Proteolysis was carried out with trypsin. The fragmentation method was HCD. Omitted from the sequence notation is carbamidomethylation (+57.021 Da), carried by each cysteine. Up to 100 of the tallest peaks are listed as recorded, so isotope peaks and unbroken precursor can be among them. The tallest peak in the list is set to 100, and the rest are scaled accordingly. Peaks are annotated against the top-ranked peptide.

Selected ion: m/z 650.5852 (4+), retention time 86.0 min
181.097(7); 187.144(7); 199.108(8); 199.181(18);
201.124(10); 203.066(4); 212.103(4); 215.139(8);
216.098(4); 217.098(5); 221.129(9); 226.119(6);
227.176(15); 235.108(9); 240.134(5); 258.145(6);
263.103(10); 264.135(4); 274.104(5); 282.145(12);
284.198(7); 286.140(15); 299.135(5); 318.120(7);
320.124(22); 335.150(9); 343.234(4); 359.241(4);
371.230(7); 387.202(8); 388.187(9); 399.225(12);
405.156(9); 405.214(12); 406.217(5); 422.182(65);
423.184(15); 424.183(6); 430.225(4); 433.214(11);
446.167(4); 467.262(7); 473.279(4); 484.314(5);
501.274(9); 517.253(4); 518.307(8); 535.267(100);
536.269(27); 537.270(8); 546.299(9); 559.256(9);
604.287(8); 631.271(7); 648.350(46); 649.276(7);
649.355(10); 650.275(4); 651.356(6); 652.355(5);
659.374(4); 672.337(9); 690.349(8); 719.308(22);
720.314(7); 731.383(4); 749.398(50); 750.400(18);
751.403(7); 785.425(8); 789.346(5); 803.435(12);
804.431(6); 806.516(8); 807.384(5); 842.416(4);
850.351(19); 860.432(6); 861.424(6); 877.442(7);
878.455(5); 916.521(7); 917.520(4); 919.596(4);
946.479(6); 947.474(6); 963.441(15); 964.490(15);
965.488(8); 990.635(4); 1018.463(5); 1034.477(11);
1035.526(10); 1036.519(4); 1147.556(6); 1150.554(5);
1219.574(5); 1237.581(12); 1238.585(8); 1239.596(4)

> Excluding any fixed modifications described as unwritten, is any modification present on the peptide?
No, none.

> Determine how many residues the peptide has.
Peptide length = 24 residues.

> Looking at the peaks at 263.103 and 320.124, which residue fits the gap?
Observed difference: 57.021. Matching residue: glycine (G). Residue mass: 57.021.

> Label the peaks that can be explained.
  181.10 int(PT-H2O)
  187.14 int(TL-CO)
  199.11 int(PT)
  199.18 int(LL-CO)
  201.12 int(LS)
  203.07 int(SD)
  215.14 int(TL)
  216.10 int(SQ)
  227.18 int(LL)
  235.11 a2
  240.13 int(LSG-H2O)
  258.15 int(LSG)
  263.10 b2
  274.10 int(SDA)
  284.20 int(GLL)
  286.14 int(DGL)
  318.12 y2-NH3
  320.12 b3
  335.15 y2
  371.23 int(LLSG)
  399.23 int(DGLL)
  405.16 y3-NH3
  422.18 y3
  423.18 y3 isotope
  430.23 y7-H2O 2+
  517.25 y4-H2O
  535.27 y4
  536.27 y4 isotope
  537.27 y4 2nd isotope
  546.30 b5
  648.35 y5
  649.36 y5 isotope
  659.37 b6
  731.38 y6-H2O
  749.40 y6
  750.40 y6 isotope
  751.40 y6 2nd isotope
  785.43 b8-H2O
  803.44 b8
  860.43 y7-NH3
  916.52 b9
  917.52 b9 isotope
  946.48 y8-H2O
  947.47 y8-H2O isotope
  964.49 y8
  965.49 y8 isotope
  1035.53 y9
  1150.55 y10
  1219.57 y11-H2O
  1237.58 y11
  1238.59 y11 isotope
  1239.60 y11 2nd isotope

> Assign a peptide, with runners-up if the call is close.
FDGLLLSGLPTTFSDASQTLISCR
Probability correct: 99%

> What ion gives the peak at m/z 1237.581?
m/z 1237.581 is labelled y11, which refers to the last 11 residues (SDASQTLISCR), charge 1+.

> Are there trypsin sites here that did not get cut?
No site was missed.